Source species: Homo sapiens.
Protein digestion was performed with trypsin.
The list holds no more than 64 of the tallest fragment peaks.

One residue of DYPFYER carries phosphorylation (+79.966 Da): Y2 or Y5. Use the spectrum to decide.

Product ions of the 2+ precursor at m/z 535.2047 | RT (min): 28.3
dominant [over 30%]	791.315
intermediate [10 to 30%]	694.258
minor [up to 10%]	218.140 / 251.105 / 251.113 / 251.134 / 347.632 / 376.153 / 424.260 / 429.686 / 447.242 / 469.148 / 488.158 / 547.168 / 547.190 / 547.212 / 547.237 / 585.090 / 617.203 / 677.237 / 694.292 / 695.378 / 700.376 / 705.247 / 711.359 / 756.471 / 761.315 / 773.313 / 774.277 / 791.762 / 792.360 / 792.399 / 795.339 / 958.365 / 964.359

Site: Y5. Peptide: DYPFY[Phospho]ER. The site that agrees with y3+ at 547.190, y4+ at 694.258 and y5+ at 791.315 is Y5 and not Y2.

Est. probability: 0.98
Ion assignments:
a2+: 251.105
y4++: 347.632
b3+: 376.153
internal PFY[Phospho]: 488.158
y3+: 547.190
internal PFY[Phospho]E: 617.203
y4-NH3+: 677.237
y4+: 694.258
y5-NH3+: 774.277
y5+: 791.315